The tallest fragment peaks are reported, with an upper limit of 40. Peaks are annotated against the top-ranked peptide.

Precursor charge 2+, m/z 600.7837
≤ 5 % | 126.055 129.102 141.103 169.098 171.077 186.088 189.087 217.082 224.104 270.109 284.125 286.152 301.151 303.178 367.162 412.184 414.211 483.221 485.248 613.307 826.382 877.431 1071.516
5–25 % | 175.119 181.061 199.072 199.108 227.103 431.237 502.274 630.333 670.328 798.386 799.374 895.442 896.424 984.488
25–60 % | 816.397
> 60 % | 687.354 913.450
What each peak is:
y1 +R 175.12
y2 +Q 303.18
y3 +Q 431.24
y4 +A 502.27
y5 +Q 630.33
y6 +G 687.35
y7 +E 816.40
y8 +P 913.45
y9 +A 984.49
y10 +S 1071.52
b2 +ES 217.08
y2-NH3 286.15
y3-NH3 414.21
y4-NH3 485.25
y5-NH3 613.31
y6-NH3 670.33
y7-H2O 798.39
y7-NH3 799.37
y8-H2O 895.44
y8-NH3 896.42
b2-H2O 199.07
b3-H2O 270.11
b4-H2O 367.16
a2 189.09
int AP-CO 141.10
int AP 169.10
int GQ 186.09
int PE-CO 199.11
int PE 227.10
int PEG 284.13
int PEGQ 412.18
int PEGQA 483.22
Proposed peptides:
1) ESAPEGQAQQR, near certain
Modified residues: none
Calculated mass: 1199.5531 Da
Intensity explained: 94%
Bonds covered: 10 of 10
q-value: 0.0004
Order taken from the database: none

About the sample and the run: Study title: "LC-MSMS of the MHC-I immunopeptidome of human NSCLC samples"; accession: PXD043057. The sample was obtained from Homo sapiens. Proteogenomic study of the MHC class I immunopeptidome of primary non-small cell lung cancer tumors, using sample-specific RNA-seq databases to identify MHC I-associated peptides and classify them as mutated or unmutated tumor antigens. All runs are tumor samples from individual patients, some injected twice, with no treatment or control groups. Frozen tumor tissue homogenized in CHAPS lysis buffer; MHC I complexes immunoprecipitated with W6/32 antibody beads, acid-eluted, peptides desalted on C18 stage tips; label-free nanoLC-MS/MS (C18, positive mode) on Q Exactive HF or Orbitrap Exploris 480. No protease digestion was performed before the peptides were measured.